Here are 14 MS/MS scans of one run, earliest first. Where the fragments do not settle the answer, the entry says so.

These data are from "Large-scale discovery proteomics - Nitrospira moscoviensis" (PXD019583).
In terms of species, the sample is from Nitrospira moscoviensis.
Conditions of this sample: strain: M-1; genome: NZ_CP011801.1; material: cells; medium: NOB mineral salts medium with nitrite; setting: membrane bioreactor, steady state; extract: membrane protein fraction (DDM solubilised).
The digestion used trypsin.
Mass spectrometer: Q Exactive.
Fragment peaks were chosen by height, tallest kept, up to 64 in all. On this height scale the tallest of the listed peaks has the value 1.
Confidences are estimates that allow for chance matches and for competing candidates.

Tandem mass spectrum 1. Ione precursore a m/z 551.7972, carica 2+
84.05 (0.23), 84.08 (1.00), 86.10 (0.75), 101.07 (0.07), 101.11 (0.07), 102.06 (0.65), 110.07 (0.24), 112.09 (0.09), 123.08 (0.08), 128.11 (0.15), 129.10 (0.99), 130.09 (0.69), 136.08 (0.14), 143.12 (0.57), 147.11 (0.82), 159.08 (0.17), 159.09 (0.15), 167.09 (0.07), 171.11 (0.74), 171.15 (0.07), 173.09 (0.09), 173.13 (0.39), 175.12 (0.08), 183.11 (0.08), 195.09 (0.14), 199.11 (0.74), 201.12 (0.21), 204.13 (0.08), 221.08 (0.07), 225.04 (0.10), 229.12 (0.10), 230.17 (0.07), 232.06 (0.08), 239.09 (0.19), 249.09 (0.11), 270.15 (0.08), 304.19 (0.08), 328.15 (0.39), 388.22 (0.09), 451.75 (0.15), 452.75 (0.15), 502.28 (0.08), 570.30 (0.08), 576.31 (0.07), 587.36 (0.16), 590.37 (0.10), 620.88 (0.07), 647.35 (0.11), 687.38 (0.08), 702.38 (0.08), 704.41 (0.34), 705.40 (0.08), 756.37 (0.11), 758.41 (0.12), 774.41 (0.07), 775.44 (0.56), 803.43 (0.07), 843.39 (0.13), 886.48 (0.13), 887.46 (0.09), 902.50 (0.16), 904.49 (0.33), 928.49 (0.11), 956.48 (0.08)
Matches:
* (fo)-AVEANSRSIK	fairly high, 85%
Theoretical neutral mass: 1101.5778 Da; Error: +1.8 ppm; Bonds covered: 8 of 9; Protein: Large ribosomal subunit protein bL9 (rplI, A0A0K2G6G8)
Peak annotations: [(84.08, "imm(K-NH3)"), (129.10, "y1-H2O"), (147.11, "y1"), (86.10, "imm(L/I)"), (171.11, "a2"), (199.11, "b2"), (130.09, "y1-NH3"), (102.06, "imm(E)"), (775.44, "y7"), (173.13, "internal SI-CO"), (328.15, "b3"), (704.41, "y6"), (904.49, "y8"), (84.05, "imm(E-H2O)"), (201.12, "internal SI"), (452.75, "y8 2+"), (843.39, "b8"), (886.48, "y8-H2O"), (758.41, "y7-NH3"), (928.49, "a9"), (756.37, "b7"), (590.37, "y5"), (229.12, "internal VE"), (112.09, "imm(R-NH3)"), (388.22, "y7 2+"), (887.46, "y8-NH3"), (502.28, "y9 2+"), (183.11, "internal SI-H2O"), (687.38, "y6-NH3"), (956.48, "b9"), (101.11, "imm(K)")]

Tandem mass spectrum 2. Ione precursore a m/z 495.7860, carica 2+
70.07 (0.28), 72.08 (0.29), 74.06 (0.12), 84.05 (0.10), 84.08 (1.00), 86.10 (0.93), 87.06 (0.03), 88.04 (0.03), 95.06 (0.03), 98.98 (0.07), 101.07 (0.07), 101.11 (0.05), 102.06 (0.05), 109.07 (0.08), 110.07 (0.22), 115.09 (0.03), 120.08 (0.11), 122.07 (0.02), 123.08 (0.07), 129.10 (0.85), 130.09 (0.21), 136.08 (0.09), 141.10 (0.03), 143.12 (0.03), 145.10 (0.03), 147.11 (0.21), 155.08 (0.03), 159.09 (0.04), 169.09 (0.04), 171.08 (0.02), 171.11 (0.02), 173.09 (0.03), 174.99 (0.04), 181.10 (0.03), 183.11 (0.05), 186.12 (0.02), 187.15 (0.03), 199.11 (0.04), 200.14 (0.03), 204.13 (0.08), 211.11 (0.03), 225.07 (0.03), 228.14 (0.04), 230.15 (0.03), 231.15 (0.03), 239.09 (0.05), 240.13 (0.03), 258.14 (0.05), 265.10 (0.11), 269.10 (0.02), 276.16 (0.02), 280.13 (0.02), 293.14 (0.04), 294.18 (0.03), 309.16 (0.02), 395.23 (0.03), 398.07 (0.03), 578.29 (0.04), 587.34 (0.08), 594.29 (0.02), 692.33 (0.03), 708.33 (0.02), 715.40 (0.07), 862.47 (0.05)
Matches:
* KFGAPTIT(fo)K	low, 60%
* KFGAPT(fo)ITK	very low, 5%
The site of the modification is ambiguous.
Peak annotations, taking the likeliest candidate: [(84.08, "imm(K-NH3)"), (86.10, "imm(L/I)"), (129.10, "y1-H2O"), (70.07, "imm(P)"), (130.09, "y1-NH3"), (147.11, "y1"), (74.06, "imm(T)"), (120.08, "imm(F)"), (587.34, "y5"), (258.14, "y2-H2O"), (862.47, "y8"), (101.11, "a1"), (276.16, "y2")]

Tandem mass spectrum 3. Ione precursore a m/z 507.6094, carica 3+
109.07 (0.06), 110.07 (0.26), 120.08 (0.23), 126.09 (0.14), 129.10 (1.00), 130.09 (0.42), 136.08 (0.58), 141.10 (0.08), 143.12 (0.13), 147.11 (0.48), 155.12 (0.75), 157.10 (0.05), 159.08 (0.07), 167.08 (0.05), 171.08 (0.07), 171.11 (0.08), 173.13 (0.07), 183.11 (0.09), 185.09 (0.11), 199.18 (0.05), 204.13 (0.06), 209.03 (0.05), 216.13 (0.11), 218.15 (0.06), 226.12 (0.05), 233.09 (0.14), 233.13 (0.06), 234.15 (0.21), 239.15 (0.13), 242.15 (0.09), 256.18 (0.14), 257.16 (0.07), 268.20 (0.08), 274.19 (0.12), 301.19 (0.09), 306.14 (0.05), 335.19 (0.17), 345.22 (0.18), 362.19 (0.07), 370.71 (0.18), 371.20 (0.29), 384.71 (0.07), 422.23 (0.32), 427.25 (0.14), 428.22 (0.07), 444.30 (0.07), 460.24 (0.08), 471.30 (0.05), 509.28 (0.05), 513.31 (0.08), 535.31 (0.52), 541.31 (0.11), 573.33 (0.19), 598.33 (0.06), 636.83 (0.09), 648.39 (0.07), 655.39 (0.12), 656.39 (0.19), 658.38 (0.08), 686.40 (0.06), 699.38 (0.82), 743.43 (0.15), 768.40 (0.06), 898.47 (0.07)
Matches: unidentified

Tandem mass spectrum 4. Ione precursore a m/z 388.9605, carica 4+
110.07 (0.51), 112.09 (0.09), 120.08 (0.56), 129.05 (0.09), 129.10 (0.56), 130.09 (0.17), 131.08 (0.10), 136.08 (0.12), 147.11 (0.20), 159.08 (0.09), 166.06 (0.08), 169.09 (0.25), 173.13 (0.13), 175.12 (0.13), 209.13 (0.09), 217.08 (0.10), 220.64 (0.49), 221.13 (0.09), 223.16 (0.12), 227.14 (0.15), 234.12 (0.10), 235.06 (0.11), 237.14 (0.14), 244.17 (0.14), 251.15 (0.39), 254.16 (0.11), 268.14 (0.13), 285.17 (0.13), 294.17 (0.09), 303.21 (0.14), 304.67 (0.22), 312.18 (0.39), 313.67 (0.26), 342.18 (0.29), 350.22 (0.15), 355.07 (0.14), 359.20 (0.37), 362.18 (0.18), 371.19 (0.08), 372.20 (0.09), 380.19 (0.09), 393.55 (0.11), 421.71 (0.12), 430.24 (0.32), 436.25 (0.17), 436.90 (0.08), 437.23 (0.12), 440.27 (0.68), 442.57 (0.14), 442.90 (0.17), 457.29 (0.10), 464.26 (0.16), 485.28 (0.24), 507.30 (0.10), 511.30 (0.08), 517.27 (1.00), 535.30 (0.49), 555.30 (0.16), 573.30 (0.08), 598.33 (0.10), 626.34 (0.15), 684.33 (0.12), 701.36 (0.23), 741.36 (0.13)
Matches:
* (fo)-VVQRSLTDADHRK	fairly high, 85%
Theoretical neutral mass: 1551.8118 Da; Error: +0.7 ppm; Bonds covered: 10 of 12; Protein: ATP synthase subunit b (atpF, A0A0K2GI75)
Peak annotations: [(440.27, "y3"), (129.10, "y1-H2O"), (110.07, "imm(H)"), (220.64, "y3 2+"), (313.67, "y5 2+"), (304.67, "y5-H2O 2+"), (147.11, "y1"), (362.18, "y6-H2O 2+"), (130.09, "y1-NH3"), (442.90, "y11 3+"), (555.30, "y4"), (626.34, "y5"), (227.14, "b2"), (303.21, "y2"), (741.36, "y6"), (421.71, "y7 2+"), (598.33, "b5"), (112.09, "imm(R-NH3)"), (209.13, "b2-H2O"), (372.20, "internal QRS"), (371.19, "y6 2+"), (511.30, "b4")]

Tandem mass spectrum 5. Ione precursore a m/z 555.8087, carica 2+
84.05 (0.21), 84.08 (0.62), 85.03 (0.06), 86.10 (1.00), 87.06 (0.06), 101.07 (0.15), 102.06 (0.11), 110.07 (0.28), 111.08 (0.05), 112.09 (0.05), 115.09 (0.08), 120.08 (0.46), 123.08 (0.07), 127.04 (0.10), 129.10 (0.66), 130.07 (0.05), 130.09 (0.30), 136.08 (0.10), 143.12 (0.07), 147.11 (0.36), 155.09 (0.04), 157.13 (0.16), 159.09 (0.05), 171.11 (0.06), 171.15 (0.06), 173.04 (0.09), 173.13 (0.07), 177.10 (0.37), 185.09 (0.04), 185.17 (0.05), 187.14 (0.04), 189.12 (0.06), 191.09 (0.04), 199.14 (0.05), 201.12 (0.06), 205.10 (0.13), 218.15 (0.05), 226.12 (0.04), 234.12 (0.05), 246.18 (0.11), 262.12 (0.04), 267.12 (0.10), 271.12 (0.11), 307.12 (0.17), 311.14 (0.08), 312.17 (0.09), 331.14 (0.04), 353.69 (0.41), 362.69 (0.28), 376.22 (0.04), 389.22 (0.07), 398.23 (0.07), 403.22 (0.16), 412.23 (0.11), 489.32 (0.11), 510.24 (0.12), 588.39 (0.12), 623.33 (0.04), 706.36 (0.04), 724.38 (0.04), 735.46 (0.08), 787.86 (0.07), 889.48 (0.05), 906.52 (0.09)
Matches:
* GFGNFVVRSK	high, 99%
Theoretical neutral mass: 1109.5982 Da; Error: +4.2 ppm; Bonds covered: 6 of 9; Protein: Integration host factor subunit alpha (ihfA, A0A0K2GJN3)
Peak annotations: [(129.10, "y1-H2O"), (84.08, "imm(K-NH3)"), (120.08, "imm(F)"), (177.10, "a2"), (147.11, "y1"), (130.09, "y1-NH3"), (205.10, "b2"), (588.39, "y5"), (489.32, "y4"), (906.52, "y8"), (735.46, "y6"), (87.06, "imm(N)"), (234.12, "a3"), (112.09, "imm(R-NH3)"), (889.48, "y8-NH3"), (262.12, "b3")]

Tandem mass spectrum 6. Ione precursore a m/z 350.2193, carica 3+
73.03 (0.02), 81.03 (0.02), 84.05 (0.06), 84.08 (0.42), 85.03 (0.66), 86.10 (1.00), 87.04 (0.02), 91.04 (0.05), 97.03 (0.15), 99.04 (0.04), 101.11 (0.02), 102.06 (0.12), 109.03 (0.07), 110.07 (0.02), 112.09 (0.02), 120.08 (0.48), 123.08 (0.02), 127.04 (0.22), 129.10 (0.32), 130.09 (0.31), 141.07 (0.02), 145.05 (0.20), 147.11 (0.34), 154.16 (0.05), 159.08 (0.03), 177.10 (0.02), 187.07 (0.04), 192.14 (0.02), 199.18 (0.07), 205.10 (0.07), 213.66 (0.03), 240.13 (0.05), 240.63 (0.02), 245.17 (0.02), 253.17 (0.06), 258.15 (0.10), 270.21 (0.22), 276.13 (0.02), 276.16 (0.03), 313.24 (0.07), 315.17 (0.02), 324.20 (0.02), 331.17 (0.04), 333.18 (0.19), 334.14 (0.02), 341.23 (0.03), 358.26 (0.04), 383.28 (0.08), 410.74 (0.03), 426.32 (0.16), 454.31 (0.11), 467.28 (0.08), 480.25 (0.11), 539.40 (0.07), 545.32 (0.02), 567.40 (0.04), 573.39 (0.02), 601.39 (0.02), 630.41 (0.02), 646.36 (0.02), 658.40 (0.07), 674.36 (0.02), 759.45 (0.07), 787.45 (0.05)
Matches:
* LLRAIFGEK at M+2	high, 99%
Theoretical neutral mass: 1045.6284 Da; Bonds covered: 8 of 8; Protein: DNA-directed RNA polymerase subunit beta (rpoB, A0A0K2GAJ6)
Peak annotations: [(86.10, "imm(L/I)"), (120.08, "imm(F)"), (84.08, "imm(K-NH3)"), (147.11, "y1"), (129.10, "y1-H2O"), (130.09, "y1-NH3"), (333.18, "y3"), (426.32, "a4"), (102.06, "imm(E)"), (454.31, "b4"), (480.25, "y4"), (258.15, "y2-H2O"), (383.28, "b3"), (467.28, "y8 2+"), (539.40, "a5"), (199.18, "a2"), (205.10, "internal FG"), (84.05, "imm(E-H2O)"), (567.40, "b5"), (187.07, "internal GE"), (341.23, "internal LRA"), (159.08, "internal GE-CO"), (276.16, "y2"), (410.74, "y7 2+"), (112.09, "imm(R-NH3)"), (646.36, "y6-H2O"), (192.14, "b3 2+"), (315.17, "y3-H2O"), (334.14, "internal FGE"), (177.10, "internal FG-CO"), (101.11, "imm(K)"), (240.63, "y4 2+")]

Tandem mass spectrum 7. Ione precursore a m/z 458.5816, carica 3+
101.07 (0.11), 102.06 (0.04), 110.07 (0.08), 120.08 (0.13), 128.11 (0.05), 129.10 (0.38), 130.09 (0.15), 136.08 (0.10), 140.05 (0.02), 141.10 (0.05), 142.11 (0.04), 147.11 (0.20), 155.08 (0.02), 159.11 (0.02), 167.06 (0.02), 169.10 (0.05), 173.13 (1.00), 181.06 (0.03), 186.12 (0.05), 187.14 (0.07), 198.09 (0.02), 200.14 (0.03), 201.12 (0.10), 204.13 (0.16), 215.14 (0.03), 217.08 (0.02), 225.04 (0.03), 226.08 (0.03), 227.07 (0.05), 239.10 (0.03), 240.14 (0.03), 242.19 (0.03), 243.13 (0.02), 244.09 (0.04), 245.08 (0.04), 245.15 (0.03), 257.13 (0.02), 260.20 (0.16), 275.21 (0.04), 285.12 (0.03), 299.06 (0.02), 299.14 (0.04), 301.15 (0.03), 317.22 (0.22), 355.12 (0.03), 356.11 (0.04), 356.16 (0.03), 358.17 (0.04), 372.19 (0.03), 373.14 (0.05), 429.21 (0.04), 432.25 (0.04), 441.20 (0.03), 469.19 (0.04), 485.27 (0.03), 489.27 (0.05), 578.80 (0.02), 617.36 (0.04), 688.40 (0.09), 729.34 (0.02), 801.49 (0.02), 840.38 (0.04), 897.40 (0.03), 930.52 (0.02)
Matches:
* SLQDEIAKGD(cam)IK	low, 60%
* SLQDEIAK(cam)GDIK	very low, 10%
The site of the modification is ambiguous.
Peak annotations, taking the likeliest candidate: [(173.13, "a2"), (129.10, "y1-H2O"), (147.11, "y1"), (260.20, "y2"), (130.09, "y1-NH3"), (101.07, "imm(Q)"), (201.12, "b2"), (688.40, "y6"), (373.14, "internal QDE"), (186.12, "internal KG"), (489.27, "y4"), (227.07, "internal DE-H2O"), (617.36, "y5"), (244.09, "internal QD"), (102.06, "imm(E)"), (245.08, "internal DE"), (429.21, "internal AKGD(cam)"), (432.25, "y3"), (355.12, "internal QDE-H2O"), (215.14, "internal EI-CO"), (200.14, "internal AK"), (242.19, "y2-H2O"), (801.49, "y7"), (578.80, "y10-NH3 2+"), (930.52, "y8"), (217.08, "internal DE-CO"), (243.13, "internal EI")]

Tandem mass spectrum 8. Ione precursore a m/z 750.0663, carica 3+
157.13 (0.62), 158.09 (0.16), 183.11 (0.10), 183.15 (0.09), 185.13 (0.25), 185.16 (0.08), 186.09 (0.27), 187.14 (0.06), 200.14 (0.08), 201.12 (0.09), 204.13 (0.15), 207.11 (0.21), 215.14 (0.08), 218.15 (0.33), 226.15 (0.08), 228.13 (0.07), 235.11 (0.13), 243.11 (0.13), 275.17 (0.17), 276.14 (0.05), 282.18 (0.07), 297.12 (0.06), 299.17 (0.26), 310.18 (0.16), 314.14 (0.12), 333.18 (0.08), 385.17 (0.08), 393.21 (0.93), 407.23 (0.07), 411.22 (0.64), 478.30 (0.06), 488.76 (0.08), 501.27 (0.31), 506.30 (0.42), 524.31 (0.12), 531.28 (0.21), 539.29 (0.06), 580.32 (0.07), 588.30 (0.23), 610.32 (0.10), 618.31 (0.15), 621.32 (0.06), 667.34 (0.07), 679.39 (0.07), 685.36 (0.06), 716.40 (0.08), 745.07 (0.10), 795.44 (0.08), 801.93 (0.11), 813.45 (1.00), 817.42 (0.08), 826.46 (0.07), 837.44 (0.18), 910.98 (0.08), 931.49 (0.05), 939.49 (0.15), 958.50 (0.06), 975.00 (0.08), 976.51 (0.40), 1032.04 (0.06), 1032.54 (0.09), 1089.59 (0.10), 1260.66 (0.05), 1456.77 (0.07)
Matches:
* AINAGFATTNVRTIAQSPTDAK at M+1	high, 99%
Theoretical neutral mass: 2246.1655 Da; Bonds covered: 11 of 21; Protein: Sortilin N-terminal domain-containing protein (NITMOv2_0612, A0A0K2G7W5)
Peak annotations: [(157.13, "a2"), (218.15, "y2"), (299.17, "b3"), (185.13, "b2"), (531.28, "y5"), (837.44, "y16 2+"), (939.49, "y18 2+"), (618.31, "y6"), (243.11, "internal NAG"), (314.14, "internal PTD"), (801.93, "y15 2+"), (1032.54, "y20 2+ M+1"), (201.12, "y2-NH3"), (385.17, "internal PTDA"), (817.42, "y8"), (200.14, "y2-H2O"), (975.00, "y19 2+"), (333.18, "y3"), (910.98, "y17 2+"), (1032.04, "y20 2+"), (276.14, "internal AGF")]

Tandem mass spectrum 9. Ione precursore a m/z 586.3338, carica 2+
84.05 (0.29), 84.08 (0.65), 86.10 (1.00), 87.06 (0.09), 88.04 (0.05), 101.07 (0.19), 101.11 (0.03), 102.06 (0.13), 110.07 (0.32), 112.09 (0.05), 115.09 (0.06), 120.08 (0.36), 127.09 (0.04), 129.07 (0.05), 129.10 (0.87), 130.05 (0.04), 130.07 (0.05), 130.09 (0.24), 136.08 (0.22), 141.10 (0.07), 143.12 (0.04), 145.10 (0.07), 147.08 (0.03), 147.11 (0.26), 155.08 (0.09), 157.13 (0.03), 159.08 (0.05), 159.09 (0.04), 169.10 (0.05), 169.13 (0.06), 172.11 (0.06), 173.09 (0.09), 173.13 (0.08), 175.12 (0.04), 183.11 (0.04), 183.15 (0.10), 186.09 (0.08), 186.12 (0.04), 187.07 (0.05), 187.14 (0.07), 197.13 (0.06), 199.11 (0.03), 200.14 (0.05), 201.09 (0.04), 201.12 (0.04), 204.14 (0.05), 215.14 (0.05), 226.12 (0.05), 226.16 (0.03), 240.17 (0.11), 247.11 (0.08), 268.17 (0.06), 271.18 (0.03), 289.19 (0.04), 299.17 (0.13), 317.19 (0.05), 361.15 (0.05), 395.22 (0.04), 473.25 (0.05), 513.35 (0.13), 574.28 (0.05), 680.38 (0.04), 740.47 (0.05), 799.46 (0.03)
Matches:
* (fo)-FANANIPRLK	low, 45%
Peak annotations: [(86.10, "imm(L/I)"), (129.10, "y1-H2O"), (84.08, "imm(K-NH3)"), (120.08, "imm(F)"), (147.11, "y1"), (130.09, "y1-NH3"), (299.17, "internal ANI"), (513.35, "y4"), (87.06, "imm(N)"), (247.11, "b2"), (361.15, "b3"), (112.09, "imm(R-NH3)"), (740.47, "y6"), (101.11, "imm(K)")]

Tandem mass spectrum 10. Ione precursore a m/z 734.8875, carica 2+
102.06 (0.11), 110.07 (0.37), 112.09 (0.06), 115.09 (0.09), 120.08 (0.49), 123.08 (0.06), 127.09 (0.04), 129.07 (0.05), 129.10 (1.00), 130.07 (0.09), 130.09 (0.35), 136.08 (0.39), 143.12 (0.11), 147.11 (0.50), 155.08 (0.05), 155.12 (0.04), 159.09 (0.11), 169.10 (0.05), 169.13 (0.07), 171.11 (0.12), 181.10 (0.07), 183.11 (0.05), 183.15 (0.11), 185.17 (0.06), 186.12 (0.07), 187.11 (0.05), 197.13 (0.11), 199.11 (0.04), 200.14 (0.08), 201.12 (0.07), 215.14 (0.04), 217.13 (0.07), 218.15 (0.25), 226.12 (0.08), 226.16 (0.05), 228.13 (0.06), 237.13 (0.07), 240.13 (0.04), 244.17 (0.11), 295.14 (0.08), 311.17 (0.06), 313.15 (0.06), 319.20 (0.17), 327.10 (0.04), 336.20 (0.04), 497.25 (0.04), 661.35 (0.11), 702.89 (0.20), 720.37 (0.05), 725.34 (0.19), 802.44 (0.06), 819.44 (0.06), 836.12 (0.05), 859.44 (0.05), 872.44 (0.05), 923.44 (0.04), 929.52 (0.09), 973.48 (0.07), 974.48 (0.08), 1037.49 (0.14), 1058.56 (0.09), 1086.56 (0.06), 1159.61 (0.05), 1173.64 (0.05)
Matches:
* (fo)-M(ox)VRFFPTNLTAK	medium, 70%
Peak annotations: [(129.10, "y1-H2O"), (147.11, "y1"), (120.08, "imm(F)"), (130.09, "y1-NH3"), (218.15, "y2"), (702.89, "p-CH4SO 2+"), (725.34, "b5"), (319.20, "y3"), (1037.49, "b8"), (661.35, "b5-CH4SO"), (295.14, "internal PTN-H2O"), (200.14, "y2-H2O"), (974.48, "b8-CH4SO M+1"), (973.48, "b8-CH4SO"), (201.12, "y2-NH3"), (112.09, "imm(R-NH3)"), (313.15, "internal PTN"), (923.44, "b7")]

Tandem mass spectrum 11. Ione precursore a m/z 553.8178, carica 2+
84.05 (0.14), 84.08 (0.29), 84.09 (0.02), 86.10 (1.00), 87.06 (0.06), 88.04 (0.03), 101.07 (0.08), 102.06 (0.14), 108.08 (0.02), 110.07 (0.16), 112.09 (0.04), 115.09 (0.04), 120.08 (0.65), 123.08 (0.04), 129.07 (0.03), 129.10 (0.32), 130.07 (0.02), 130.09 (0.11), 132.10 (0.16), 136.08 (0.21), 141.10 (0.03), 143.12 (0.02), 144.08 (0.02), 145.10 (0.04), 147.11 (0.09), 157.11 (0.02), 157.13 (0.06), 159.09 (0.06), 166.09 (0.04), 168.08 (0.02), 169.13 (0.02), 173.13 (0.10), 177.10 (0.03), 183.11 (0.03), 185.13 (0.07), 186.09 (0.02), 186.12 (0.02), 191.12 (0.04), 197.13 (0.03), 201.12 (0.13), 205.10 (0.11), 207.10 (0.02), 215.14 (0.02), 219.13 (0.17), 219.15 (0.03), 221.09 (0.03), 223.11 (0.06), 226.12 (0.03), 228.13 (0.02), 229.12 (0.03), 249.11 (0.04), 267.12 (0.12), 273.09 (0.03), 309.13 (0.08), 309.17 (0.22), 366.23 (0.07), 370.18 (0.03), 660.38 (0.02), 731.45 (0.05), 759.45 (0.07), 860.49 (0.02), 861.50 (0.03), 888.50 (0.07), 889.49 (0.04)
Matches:
* KLRS(fo)FVESL	very low, 30%
* K(fo)LRSFVESL	very low, 10%
The site of the modification is ambiguous.
Peak annotations, taking the likeliest candidate: [(86.10, "imm(L/I)"), (120.08, "imm(F)"), (84.08, "imm(K-NH3)"), (219.13, "y2"), (132.10, "y1"), (102.06, "imm(E)"), (84.05, "imm(E-H2O)"), (201.12, "y2-H2O"), (759.45, "b6"), (888.50, "b7"), (112.09, "imm(R-NH3)"), (861.50, "a7 M+1"), (860.49, "a7"), (660.38, "b5")]

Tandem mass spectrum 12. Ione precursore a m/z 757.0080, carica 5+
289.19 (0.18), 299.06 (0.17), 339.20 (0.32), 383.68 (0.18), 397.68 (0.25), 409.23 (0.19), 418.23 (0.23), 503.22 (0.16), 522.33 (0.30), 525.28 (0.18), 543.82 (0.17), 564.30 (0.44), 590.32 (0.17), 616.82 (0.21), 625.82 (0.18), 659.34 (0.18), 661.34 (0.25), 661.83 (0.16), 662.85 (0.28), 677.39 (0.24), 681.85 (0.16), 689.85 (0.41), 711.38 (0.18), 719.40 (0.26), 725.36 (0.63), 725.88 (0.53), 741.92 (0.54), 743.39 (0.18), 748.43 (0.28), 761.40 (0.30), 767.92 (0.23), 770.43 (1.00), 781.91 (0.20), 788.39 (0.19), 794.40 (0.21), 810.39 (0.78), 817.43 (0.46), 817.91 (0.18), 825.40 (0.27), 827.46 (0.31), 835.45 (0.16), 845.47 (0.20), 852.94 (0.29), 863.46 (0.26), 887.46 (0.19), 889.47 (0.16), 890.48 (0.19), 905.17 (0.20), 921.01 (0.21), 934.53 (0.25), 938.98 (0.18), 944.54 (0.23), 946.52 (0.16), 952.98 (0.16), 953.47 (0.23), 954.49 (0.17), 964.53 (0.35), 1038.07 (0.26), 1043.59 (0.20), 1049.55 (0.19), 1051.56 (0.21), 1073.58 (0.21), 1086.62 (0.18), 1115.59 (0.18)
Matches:
* RHAAQLASVDSNAGALAAFSTSIGPAIDLRDAAGTLAAK at M+2	high, 99%
Theoretical neutral mass: 3777.9762 Da; Bonds covered: 20 of 38; Protein: Uncharacterized protein (NITMOv2_2242, A0A0K2GCI4)
Peak annotations: [(770.43, "y16 2+"), (725.36, "b15 2+"), (741.92, "y15 2+"), (817.43, "y9"), (564.30, "b5"), (689.85, "b14 2+"), (964.53, "y20 2+"), (339.20, "b6 2+"), (852.94, "b18 2+"), (748.43, "b7"), (1038.07, "y21 2+"), (934.53, "b9"), (661.34, "b13 2+"), (677.39, "b6"), (418.23, "b8 2+"), (1073.58, "y22 2+"), (616.82, "b12-H2O 2+"), (921.01, "y19 2+"), (781.91, "b16 2+"), (1049.55, "b10"), (409.23, "y9 2+"), (1086.62, "y11"), (525.28, "b10 2+"), (289.19, "y3"), (625.82, "b12 2+"), (543.82, "y11 2+"), (835.45, "b8")]

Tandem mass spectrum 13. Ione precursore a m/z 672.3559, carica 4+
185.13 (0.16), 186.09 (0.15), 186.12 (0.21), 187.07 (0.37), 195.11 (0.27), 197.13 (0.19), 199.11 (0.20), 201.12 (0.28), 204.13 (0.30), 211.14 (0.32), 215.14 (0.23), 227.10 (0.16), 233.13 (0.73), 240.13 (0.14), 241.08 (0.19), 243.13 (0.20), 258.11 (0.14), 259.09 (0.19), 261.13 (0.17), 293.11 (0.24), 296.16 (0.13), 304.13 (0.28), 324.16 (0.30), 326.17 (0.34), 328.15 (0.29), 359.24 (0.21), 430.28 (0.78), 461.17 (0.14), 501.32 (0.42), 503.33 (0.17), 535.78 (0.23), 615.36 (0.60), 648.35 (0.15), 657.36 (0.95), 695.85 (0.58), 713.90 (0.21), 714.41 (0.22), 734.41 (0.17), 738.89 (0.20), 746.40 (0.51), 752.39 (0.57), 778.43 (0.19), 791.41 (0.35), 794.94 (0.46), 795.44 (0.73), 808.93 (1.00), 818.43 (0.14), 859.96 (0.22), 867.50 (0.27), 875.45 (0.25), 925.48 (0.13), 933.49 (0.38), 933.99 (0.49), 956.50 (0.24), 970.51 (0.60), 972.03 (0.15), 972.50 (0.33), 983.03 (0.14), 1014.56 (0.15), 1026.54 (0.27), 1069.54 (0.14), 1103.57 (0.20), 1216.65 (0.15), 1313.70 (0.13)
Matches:
* YRALTADEWQRLLPPEMNAALAR at M+1	high, 99%
Theoretical neutral mass: 2684.3857 Da; Bonds covered: 11 of 22; Protein: Putative Proteasome, alpha subunit (NITMOv2_0804, A0A0K2G8P9)
Peak annotations: [(808.93, "b13 2+"), (430.28, "y4"), (970.51, "b16 2+"), (615.36, "y6"), (695.85, "b11 2+"), (752.39, "b12 2+"), (746.40, "y7"), (501.32, "y5"), (791.41, "b7"), (972.50, "y9"), (324.16, "internal PPE"), (875.45, "y8"), (359.24, "y3"), (1069.54, "y10")]

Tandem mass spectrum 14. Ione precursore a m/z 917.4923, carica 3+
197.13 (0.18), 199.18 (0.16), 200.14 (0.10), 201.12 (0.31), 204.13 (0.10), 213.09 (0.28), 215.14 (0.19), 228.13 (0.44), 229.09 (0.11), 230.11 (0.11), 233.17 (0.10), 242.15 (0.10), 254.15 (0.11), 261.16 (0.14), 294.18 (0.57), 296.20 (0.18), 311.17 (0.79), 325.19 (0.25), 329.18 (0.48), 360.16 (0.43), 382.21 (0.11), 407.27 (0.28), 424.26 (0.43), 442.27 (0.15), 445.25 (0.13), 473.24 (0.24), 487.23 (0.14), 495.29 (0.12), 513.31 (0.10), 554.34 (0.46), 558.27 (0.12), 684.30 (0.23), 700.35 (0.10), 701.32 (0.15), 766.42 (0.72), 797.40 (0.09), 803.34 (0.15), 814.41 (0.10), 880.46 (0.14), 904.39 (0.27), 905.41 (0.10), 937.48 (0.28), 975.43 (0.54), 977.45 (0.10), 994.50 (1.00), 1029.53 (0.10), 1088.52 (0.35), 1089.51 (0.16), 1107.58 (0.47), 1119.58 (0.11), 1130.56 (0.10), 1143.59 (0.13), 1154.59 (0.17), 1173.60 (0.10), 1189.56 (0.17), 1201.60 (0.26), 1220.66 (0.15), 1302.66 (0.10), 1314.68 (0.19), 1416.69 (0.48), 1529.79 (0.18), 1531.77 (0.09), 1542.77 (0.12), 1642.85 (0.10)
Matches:
* GAVTIATNMAGRGTDILLGGNPDFLFK at M+1	high, 99%
Theoretical neutral mass: 2748.4269 Da; Bonds covered: 15 of 26; Protein: Protein translocase subunit SecA (secA, A0A0K2G7Q5)
Peak annotations: [(994.50, "y9"), (311.17, "b4-H2O"), (766.42, "y6"), (294.18, "y2"), (329.18, "b4"), (1416.69, "b15"), (1107.58, "y10"), (554.34, "y4"), (228.13, "b3"), (360.16, "internal PDF"), (424.26, "b5-H2O"), (201.12, "internal VT"), (407.27, "y3"), (213.09, "internal PD"), (937.48, "y8"), (473.24, "internal PDFL"), (215.14, "internal TI"), (197.13, "internal TI-H2O"), (1154.59, "y22 2+"), (1220.66, "y11"), (442.27, "b5"), (880.46, "y7"), (261.16, "internal FL"), (1143.59, "b12"), (495.29, "b6-H2O"), (229.09, "internal GGN"), (204.13, "y3 2+"), (513.31, "b6"), (1642.85, "b17"), (233.17, "internal FL-CO"), (200.14, "a3")]